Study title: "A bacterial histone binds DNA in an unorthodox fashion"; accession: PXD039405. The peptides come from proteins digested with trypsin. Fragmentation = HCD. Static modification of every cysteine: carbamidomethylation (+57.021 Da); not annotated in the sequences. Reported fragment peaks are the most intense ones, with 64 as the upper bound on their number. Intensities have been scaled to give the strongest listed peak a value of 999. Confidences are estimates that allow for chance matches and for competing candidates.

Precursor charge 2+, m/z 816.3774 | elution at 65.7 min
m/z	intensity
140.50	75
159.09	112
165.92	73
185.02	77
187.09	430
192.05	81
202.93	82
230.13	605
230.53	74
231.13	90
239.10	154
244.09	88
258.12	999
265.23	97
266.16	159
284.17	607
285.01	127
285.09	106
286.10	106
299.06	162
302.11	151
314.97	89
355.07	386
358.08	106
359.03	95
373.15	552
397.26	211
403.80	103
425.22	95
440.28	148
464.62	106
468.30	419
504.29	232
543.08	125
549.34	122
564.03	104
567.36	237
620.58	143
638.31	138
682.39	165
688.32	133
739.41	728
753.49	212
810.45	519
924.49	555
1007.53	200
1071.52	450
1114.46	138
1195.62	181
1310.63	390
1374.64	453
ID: AWDSTM(+15.99)NAGDVALHK
Probability: 0.99
Modifications: oxidation on M6
Formula: C69H106N20O24S
Calculated mass: 1630.7410 Da
Error: -0.4 ppm
Bonds covered: 11 of 14
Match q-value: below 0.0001
Protein: Uncharacterized protein (Bd2212, Q6ML11)
Order not fixed by the main ion series: A1-W2, S4-T5, H14-K15
Assigned peaks: 159.09 -> imm. W; 230.13 -> a2; 244.09 -> AGD internal; 258.12 -> b2; 266.16 -> y2-H2O; 284.17 -> y2; 302.11 -> WD internal; 373.15 -> b3; 397.26 -> y3; 468.30 -> y4; 567.36 -> y5; 682.39 -> y6; 739.41 -> y7; 810.45 -> y8; 924.49 -> y9; 1007.53 -> y10-CH4SO; 1071.52 -> y10; 1310.63 -> y13-CH4SO; 1374.64 -> y13